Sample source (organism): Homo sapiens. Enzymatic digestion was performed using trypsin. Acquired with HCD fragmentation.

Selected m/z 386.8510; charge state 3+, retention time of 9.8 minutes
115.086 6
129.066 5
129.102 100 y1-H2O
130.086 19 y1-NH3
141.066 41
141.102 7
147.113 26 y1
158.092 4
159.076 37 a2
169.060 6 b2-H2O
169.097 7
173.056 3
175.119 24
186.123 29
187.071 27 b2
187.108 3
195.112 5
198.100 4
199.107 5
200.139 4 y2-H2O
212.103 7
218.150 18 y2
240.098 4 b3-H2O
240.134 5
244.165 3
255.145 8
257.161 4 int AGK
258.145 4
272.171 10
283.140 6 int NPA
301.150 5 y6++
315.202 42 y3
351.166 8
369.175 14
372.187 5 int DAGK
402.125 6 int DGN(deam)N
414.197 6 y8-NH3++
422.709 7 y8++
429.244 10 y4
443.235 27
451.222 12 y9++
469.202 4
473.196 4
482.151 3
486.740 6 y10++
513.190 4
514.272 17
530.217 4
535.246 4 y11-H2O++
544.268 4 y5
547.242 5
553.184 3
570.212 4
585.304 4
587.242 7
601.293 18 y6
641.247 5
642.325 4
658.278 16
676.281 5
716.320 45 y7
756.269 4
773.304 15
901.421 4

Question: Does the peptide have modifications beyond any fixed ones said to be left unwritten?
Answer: Yes. Mods: deamidation on N8.

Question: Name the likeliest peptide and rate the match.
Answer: ADAGKDGN(deam)NPAK (fairly high, 95%) or ADAGKDGNN(deam)PAK (very low, 5%)

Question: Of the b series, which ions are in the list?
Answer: b2.

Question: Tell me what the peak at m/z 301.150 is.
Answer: The annotation at m/z 301.150 is y6++, which stands for the last 6 residues (GNNPAK), charge 2+.

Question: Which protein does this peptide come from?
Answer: High mobility group nucleosome-binding domain-containing protein 4 (HMGN4, O00479), residues 60 to 71.